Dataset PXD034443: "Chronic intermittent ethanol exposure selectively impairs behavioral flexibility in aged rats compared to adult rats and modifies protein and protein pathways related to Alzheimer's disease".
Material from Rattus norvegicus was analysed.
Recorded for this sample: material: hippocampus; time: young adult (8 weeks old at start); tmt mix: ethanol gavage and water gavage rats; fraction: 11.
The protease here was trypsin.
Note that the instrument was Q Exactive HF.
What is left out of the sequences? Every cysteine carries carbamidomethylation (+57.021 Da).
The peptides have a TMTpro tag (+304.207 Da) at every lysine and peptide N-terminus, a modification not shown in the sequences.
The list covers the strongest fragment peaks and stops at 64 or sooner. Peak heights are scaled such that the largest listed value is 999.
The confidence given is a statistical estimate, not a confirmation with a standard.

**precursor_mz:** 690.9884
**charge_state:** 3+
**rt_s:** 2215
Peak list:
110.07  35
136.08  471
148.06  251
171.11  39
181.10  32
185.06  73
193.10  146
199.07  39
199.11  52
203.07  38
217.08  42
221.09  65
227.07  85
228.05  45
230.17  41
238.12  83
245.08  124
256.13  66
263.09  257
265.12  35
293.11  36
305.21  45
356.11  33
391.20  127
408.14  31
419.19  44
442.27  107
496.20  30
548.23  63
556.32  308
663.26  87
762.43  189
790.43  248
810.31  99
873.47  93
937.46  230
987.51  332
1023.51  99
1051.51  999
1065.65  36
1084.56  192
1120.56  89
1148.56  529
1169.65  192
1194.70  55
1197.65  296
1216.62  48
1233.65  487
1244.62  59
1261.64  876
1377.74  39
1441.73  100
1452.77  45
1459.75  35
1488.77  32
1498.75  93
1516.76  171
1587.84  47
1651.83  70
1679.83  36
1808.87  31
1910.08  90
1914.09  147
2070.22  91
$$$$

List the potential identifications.
1) HNPHM[+15.9949]NPLPTGYEDE | 0.95

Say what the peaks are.
110.07 is Imm-H, 136.08 is Imm-Y, 148.06 is y1, 171.11 is int(PT-CO), 181.10 is int(PT-H2O), 193.10 is int(GY-CO), 199.11 is int(PT), 221.09 is int(GY), 238.12 is int(PTG-H2O), 245.08 is y2-H2O, 256.13 is int(PTG), 263.09 is y2, 265.12 is int(YE-CO), 293.11 is int(YE), 305.21 is tag ion, 408.14 is int(YED), 419.19 is int(PTGY), 442.27 is b1, 496.20 is int(NPHM[+15.9949]), 548.23 is int(PTGYE), 556.32 is b2, 663.26 is int(PTGYED), 762.43 is a4, 790.43 is b4, 810.31 is y7, 873.47 is b5-CH4SO, 937.46 is b5, 987.51 is b6-CH4SO, 1023.51 is a6, 1051.51 is b6, 1084.56 is b7-CH4SO, 1120.56 is a7, 1148.56 is b7, 1197.65 is b8-CH4SO, 1233.65 is a8, 1244.62 is b8-NH3, 1261.64 is b8, 1441.73 is b10-H2O, 1452.77 is b11-CH4SO, 1459.75 is b10, 1488.77 is a11, 1498.75 is b11-H2O, 1516.76 is b11, 1651.83 is a12, 1679.83 is b12, 1808.87 is b13

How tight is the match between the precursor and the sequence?
The calculated m/z is 690.9885, so the error is -0.2 ppm.

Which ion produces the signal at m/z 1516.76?
m/z 1516.76 = b11; the first 11 residues (HNPHMNPLPTG), charge 1+.

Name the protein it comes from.
Cytochrome c oxidase subunit 6A1, mitochondrial (Cox6a1, P10818), residues 97 to 111.